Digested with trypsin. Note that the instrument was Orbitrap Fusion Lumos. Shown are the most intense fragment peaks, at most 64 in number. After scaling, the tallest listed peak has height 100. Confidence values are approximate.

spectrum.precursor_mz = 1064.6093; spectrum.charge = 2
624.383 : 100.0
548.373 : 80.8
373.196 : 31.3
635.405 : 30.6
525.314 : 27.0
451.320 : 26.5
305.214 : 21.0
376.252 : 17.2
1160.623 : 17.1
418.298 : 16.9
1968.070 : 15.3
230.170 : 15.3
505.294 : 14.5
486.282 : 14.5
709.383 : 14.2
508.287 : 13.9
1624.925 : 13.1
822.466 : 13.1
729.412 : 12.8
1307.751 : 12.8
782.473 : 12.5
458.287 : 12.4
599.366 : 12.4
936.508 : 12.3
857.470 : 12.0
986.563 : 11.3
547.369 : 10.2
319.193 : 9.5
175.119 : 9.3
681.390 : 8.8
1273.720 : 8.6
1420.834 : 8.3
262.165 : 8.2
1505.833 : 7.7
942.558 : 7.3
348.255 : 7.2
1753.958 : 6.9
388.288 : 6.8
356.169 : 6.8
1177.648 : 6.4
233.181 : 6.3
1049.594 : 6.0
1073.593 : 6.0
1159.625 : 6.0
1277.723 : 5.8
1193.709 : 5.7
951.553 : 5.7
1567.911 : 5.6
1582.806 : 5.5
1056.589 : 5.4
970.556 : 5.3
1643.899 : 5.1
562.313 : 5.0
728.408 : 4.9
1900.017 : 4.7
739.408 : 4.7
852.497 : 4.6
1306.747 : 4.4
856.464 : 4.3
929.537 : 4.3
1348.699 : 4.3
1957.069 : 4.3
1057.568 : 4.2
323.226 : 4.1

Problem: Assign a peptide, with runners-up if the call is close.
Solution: [TMTpro]-AEGFINLQVIDVPGPVR - 0.99

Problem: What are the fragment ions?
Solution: 175.12 -> y1, 305.21 -> cleaved tag, 348.26 -> a1, 376.25 -> b1, 505.29 -> b2, 508.29 -> y5-NH3, 525.31 -> y5, 562.31 -> b3, 624.38 -> y6, 681.39 -> a4, 709.38 -> b4, 739.41 -> y7, 822.47 -> b5, 852.50 -> y8, 936.51 -> b6, 951.55 -> y9, 1049.59 -> b7, 1160.62 -> b8-NH3, 1177.65 -> b8, 1306.75 -> y12